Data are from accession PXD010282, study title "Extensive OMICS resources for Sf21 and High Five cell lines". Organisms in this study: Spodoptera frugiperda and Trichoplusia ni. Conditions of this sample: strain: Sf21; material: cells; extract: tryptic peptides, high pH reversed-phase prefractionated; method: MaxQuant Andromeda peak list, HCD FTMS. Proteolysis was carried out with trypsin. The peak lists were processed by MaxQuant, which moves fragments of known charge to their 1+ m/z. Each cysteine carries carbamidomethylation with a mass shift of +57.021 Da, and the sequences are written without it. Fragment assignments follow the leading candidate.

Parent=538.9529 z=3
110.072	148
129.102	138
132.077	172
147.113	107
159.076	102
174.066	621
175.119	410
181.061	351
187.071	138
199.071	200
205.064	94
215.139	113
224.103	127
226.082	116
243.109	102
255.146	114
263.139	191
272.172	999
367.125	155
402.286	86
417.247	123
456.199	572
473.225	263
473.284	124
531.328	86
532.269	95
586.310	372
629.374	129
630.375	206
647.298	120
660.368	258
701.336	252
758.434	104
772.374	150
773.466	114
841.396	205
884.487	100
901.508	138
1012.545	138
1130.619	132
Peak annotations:
y1 +K	147.11
y3 +VR	402.29
y4 +E	531.33
y5 +E	660.37
y7 +QL	901.51
y9 +TQ	1130.62
b2 +NQ	243.11
y1-H2O	129.10
y7-NH3	884.49
y8-NH3	1012.55
b2-NH3	226.08
Best hit: NQELTQQLEEVRK
Confidence in the match: secure
Modifications: none
Cleavages seen: 7 of 12
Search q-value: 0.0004